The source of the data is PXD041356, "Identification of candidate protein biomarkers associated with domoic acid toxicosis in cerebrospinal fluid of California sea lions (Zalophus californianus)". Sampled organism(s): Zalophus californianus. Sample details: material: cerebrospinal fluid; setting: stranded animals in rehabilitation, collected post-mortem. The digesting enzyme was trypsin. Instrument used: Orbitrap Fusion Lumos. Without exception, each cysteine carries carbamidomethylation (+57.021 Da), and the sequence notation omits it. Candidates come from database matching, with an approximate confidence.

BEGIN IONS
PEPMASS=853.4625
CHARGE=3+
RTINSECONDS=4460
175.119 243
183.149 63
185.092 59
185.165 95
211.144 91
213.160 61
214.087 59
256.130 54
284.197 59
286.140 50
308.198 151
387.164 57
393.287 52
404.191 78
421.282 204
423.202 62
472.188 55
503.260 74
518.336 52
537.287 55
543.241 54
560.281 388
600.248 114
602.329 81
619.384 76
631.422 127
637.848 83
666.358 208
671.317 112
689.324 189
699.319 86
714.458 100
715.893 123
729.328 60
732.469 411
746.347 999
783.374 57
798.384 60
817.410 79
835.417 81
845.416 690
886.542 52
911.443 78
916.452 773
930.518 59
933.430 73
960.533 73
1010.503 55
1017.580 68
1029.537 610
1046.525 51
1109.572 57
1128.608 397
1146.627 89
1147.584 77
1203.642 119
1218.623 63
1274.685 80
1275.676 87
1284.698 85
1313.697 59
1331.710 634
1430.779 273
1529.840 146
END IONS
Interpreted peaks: y_1 at 175.119; y_3 at 404.191; y_4 at 503.260; y_5 at 560.281; y_6 at 689.324; y_7 at 746.347; y_8 at 845.416; y_9 at 916.452; y_10 at 1029.537; y_11 at 1128.608; y_13 at 1284.698; b_2 at 211.144; b_3 at 308.198; b_4 at 421.282; b_5 at 518.336; b_6 at 631.422; b_7 at 732.469; b_9 at 886.542; b_10 at 1017.580; b_11 at 1146.627; b_12 at 1203.642; b_13 at 1274.685; b_14 at 1331.710; b_15 at 1430.779; b_16 at 1529.840; y_3-NH3 at 387.164; y_6-H2O at 671.317; b_7-H2O at 714.458; b_14-H2O at 1313.697; a_2 at 183.149; a_4 at 393.287; internal VI-CO at 185.165; internal VI at 213.160; internal TPG at 256.130; internal VIA at 284.197; internal VGE at 286.140; internal PGMEG at 472.188; internal PPLPLT at 619.384
Possible peptides:
  LPPLPLTPGMEGAGVVIAVGEGVNDR (0.80)
  PLPLPLTPGMEGAGVVIAVGEGVNDR (0.15)